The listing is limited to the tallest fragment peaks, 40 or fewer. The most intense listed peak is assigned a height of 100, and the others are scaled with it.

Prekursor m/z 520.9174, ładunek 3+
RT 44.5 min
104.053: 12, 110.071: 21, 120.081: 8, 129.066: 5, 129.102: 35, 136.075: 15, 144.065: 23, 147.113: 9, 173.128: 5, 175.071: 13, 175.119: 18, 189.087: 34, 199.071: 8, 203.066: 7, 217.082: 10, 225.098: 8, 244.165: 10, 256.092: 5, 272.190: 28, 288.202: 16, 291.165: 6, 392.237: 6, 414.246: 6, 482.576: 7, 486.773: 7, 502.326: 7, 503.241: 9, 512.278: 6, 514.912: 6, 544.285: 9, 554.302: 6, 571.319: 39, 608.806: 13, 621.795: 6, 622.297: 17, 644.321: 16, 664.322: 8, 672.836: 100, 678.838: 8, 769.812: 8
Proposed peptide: DTGAEDRVYHELR 0.99
Modified residues: none
Elemental formula: C65H101N21O24
Mass error: -1.6 ppm
Cleavages seen: 9 of 12
Measured neutral mass: 1559.730 Da
Order not shown by the fragments: R7-Y9, H10-E11
Assigned peaks:
y11++	672.836
a2	189.087
immonium H	110.071
y1	175.119
y2	288.202
y10++	644.321
immonium Y	136.075
y9++	608.806
b2	217.082
y8++	544.285
y11-NH3++	664.322
b2-H2O	199.071
y12+++	482.576
y7++	486.773
prec-H2O+++	514.912
y4	554.302
b3-H2O	256.092
int. GA	129.066

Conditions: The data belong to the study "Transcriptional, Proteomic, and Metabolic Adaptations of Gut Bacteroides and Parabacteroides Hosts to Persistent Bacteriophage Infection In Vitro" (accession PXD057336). Digest: trypsin. These are HCD spectra acquired on Orbitrap Exploris 480.